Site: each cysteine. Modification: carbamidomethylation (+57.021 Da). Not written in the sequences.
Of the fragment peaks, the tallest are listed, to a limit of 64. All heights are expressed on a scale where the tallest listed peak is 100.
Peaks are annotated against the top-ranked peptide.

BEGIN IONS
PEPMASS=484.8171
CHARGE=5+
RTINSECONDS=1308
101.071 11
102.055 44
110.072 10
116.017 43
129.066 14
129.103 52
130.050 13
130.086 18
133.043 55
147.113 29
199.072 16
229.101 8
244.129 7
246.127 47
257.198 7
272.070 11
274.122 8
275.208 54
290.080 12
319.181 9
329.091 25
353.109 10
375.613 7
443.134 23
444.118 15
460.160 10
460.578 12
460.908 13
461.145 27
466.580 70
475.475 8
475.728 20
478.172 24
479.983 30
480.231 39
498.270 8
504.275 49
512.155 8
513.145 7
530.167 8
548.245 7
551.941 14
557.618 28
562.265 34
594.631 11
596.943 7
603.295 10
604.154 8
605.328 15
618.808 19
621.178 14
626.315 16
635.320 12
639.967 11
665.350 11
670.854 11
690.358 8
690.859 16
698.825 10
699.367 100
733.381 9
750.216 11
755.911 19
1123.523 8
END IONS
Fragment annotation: {"147.113": "y1 +K", "275.208": "y2 +K", "605.328": "y5 +SQD", "733.381": "y6 +Q", "670.854": "y12 2+", "699.367": "y13 2+ +G", "466.580": "y13 3+", "755.911": "y14 2+ +L", "504.275": "y14 3+", "557.618": "y15 3+ +C", "461.145": "b4", "621.178": "b5 +C", "750.216": "b6 +E", "129.103": "y1-H2O", "130.086": "y1-NH3", "257.198": "y2-H2O", "690.358": "y13-H2O 2+", "690.859": "y13-NH3 2+", "329.091": "b3-NH3", "443.134": "b4-H2O", "444.118": "b4-NH3", "604.154": "b5-NH3", "101.071": "a1", "244.129": "internal DK", "246.127": "internal CL-CO", "272.070": "internal CE-H2O", "274.122": "internal CL", "290.080": "internal CE", "102.055": "immonium E", "110.072": "immonium H", "133.043": "immonium C(cam)"}
Plausible peptides: {"QGCDCECLGGGRISHQSQDKK": "firm"}
Molecular formula: C93H154N34O36S3
Calculated monoisotopic mass: 2419.0427 Da
Precursor error: +2.6 ppm
Cleavages seen: 10 of 20
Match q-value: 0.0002
Protein match: 14 kDa phosphohistidine phosphatase (PHPT1, Q9NRX4)
Observed mass: 2419.049 Da

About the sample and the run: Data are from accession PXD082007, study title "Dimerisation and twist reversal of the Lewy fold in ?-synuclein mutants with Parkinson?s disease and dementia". The sample was prepared from Homo sapiens. Proteins were cut into peptides with trypsin. Fragmentation: HCD.